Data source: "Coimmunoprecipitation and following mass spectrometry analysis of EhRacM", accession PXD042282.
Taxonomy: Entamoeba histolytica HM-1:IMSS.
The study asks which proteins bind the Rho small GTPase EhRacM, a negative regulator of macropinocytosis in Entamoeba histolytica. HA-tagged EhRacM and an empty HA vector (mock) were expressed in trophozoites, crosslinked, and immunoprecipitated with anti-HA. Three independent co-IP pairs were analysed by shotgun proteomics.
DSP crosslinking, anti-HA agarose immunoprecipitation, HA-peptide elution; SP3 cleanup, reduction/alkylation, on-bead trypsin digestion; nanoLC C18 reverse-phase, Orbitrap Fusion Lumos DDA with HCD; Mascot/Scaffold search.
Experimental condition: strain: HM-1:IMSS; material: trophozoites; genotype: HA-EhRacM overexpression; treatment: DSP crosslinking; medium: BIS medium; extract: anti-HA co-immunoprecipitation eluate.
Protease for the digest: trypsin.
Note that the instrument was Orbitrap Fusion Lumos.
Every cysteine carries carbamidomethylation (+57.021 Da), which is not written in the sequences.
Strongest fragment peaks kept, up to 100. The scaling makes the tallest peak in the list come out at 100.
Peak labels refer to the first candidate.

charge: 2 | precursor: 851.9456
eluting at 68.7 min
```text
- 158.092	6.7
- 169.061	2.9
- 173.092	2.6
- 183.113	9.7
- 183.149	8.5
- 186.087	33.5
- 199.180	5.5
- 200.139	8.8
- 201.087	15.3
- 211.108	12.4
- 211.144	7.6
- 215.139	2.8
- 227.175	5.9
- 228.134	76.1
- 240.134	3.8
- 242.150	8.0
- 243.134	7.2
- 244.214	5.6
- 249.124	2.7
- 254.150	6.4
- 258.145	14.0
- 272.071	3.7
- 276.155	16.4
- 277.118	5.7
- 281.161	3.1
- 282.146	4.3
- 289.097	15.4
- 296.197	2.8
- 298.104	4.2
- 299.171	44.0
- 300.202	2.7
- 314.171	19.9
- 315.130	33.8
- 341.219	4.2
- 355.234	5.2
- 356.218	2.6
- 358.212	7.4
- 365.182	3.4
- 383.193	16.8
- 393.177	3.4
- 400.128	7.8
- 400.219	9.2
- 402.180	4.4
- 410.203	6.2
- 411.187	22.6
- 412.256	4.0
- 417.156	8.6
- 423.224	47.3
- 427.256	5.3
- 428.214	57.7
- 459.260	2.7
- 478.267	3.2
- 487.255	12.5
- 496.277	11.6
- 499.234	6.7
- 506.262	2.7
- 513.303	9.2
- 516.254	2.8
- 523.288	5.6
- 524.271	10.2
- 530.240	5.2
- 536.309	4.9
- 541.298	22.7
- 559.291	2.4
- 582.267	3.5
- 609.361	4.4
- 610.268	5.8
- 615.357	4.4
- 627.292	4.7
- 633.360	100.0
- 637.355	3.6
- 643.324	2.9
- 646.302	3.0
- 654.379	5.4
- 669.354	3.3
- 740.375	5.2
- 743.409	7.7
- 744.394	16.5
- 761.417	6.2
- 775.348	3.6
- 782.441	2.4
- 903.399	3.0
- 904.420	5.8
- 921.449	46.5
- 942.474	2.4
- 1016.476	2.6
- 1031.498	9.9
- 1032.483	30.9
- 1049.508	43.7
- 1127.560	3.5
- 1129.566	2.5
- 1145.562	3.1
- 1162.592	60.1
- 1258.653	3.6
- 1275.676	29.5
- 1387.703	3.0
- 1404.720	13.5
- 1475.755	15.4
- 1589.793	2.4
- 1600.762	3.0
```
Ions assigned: 276.16 [y2 +EK] | 423.22 [y3 +F] | 536.31 [y4 +I] | 633.36 [y5 +P] | 761.42 [y6 +Q] | 921.45 [y7 +C] | 1049.51 [y8 +Q] | 1162.59 [y9 +L] | 1275.68 [y10 +L] | 1404.72 [y11 +E] | 1475.76 [y12 +A] | 1589.79 [y13 +N] | 228.13 [b2 +IN] | 299.17 [b3 +A] | 428.21 [b4 +E] | 541.30 [b5 +L] | 654.38 [b6 +L] | 782.44 [b7 +Q] | 942.47 [b8 +C] | 258.15 [y2-H2O] | 743.41 [y6-H2O] | 744.39 [y6-NH3] | 904.42 [y7-NH3] | 1031.50 [y8-H2O] | 1032.48 [y8-NH3] | 516.25 [y8-H2O++] | 1145.56 [y9-NH3] | 1258.65 [y10-NH3] | 1387.70 [y11-NH3] | 211.11 [b2-NH3] | 281.16 [b3-H2O] | 282.15 [b3-NH3] | 410.20 [b4-H2O] | 411.19 [b4-NH3] | 523.29 [b5-H2O] | 524.27 [b5-NH3] | 637.36 [b6-NH3] | 200.14 [a2] | 400.22 [a4] | 513.30 [a5] | 158.09 [int. NA-CO] | 173.09 [int. AE-CO] | 183.15 [int. PI-CO] | 186.09 [int. NA] | 199.18 [int. LL-CO] | 201.09 [int. AE] | 211.14 [int. PI] | 215.14 [int. EL-CO] | 227.18 [int. LL] | 242.15 [int. LQ] | 243.13 [int. EL] | 249.12 [int. FE-CO] | 277.12 [int. FE] | 289.10 [int. QC] | 314.17 [int. AEL] | 315.13 [int. NAE] | 355.23 [int. LLQ] | 356.22 [int. ELL] | 358.21 [int. PIF] | 402.18 [int. LQC] | 417.16 [int. QCQ] | 427.26 [int. AELL] | 487.26 [int. PIFE] | 499.23 [int. CQPI] | 530.24 [int. LQCQ]
Top candidate: INAELLQCQPIFEK - 99%
Modifications: only the fixed ones
Chemical formula: C76H123N19O23S
Theoretical neutral mass: 1701.8760 Da
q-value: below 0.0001
Taxon: Entamoeba histolytica
Precursor neutral mass: 1701.877 Da
Order taken from the database: E13-K14